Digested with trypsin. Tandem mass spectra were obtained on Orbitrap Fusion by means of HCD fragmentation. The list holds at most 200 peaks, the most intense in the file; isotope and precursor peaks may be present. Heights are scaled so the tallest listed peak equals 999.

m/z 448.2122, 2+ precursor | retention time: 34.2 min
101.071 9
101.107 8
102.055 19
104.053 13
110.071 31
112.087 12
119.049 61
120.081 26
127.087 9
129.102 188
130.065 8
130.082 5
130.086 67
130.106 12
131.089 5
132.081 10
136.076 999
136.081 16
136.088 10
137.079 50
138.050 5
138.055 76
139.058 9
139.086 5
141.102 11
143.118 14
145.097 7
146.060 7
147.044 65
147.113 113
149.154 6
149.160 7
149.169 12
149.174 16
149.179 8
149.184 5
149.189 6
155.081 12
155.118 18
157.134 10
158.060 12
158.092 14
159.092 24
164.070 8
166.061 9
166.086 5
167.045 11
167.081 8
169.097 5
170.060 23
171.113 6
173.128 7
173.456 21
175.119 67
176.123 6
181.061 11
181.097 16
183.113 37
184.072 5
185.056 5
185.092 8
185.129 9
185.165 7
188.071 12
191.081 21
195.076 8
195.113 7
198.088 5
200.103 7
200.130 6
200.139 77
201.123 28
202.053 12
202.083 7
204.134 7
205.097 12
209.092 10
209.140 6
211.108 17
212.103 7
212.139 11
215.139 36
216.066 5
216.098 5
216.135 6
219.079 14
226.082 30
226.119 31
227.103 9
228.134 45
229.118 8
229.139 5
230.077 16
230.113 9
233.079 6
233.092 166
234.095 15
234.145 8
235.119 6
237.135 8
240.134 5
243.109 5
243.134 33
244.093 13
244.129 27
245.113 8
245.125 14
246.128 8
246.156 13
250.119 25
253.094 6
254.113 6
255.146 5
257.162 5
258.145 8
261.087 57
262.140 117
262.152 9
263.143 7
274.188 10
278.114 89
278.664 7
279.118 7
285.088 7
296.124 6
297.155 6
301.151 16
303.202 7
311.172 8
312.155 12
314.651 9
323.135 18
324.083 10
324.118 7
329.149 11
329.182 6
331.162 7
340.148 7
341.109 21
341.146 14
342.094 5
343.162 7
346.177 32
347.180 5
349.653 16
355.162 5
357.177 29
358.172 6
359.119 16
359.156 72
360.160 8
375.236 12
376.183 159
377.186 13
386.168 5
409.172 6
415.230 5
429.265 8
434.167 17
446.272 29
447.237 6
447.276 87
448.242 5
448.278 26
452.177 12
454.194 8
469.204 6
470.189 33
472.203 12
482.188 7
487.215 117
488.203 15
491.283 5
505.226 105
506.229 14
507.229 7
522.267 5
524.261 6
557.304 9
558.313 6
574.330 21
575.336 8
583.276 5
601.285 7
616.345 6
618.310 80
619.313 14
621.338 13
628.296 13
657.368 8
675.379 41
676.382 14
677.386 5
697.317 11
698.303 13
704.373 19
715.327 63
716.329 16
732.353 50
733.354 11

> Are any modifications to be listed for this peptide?
No.

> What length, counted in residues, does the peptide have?
It contains 7 residues.

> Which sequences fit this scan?
YNIENDK (prob. 0.99)

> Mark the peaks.
imm. K 101.107
imm. E 102.055
y1-H2O 129.102
y1-NH3 130.086
y1-NH3 isotope 131.089
imm. Y 136.076
imm. Y isotope 137.079
y1 147.113
NI-CO internal 200.139
ND-CO internal 202.083
IE-CO internal 215.139
EN-CO internal 216.098
EN-H2O internal 226.082
NI internal 228.134
NI internal isotope 229.139
ND internal 230.077
IE internal 243.134
EN internal 244.093
y2-H2O 244.129
y2-NH3 245.113
a2 250.119
b2-NH3 261.087
y2 262.140
y2 isotope 263.143
b2 278.114
b2 isotope 279.118
END-H2O internal 341.109
NIE internal 357.177
y3-H2O 358.172
END internal 359.119
y3-NH3 359.156
y3-NH3 isotope 360.160
y3 376.183
y3 isotope 377.186
IEND internal 472.203
y4-H2O 487.215
y4-NH3 488.203
y4 505.226
y4 isotope 506.229
y4 2nd isotope 507.229
y5-NH3 601.285
y5 618.310
y5 isotope 619.313
y6-NH3 715.327
y6-NH3 isotope 716.329
y6 732.353
y6 isotope 733.354

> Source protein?
Aspartate--ammonia ligase (asnA, P58824), residues 86 to 92.